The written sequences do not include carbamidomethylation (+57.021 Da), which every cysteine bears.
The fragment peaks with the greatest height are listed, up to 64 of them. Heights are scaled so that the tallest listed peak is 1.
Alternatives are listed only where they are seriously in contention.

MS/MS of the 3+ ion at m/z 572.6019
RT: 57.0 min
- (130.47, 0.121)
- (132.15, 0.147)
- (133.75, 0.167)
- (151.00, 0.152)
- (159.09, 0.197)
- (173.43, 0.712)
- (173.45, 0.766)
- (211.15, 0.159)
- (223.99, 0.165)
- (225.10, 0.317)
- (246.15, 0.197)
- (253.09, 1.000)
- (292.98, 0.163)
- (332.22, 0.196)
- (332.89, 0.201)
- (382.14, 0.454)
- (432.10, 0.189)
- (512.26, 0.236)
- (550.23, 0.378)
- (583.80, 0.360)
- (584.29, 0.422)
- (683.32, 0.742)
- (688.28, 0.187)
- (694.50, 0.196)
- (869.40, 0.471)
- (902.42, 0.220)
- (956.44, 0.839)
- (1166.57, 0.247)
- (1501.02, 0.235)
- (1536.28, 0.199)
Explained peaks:
246.15,y2
512.26,y4
683.32,y6
869.40,y7
956.44,y8
1166.57,y10
583.80,y10²⁺
253.09,b2
382.14,b3
550.23,b5
225.10,a2
211.15,int(PL)
159.09,W immonium
Match: DHEPAPLSWGNHEAR (almost certain, 99%)
Modifications: none; Elemental formula: C74H106N24O24; Calculated mass: 1714.7812 Da; Backbone bonds with an ion: 8 of 14; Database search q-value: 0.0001; From protein: WD repeat-containing protein 62 (Wdr62, Q3U3T8); Position in protein: 1275-1289; Taxon: Mus musculus; Measured neutral mass: 1714.784 Da; Order taken from the database: D1-H2, P4-A5, P6-L7, G10-N11, H12-E13, A14-R15

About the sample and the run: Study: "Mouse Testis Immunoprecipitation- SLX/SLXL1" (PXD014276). Taxon: Mus musculus. Immunoprecipitation of SLX/SLXL1 from mouse testis lysate followed by mass spectrometry. Testes from wild type, Slx knockout, Slxl1 knockout and double knockout males were compared to identify interacting proteins. Cleavage enzyme: trypsin. Tandem mass spectra were obtained by HCD.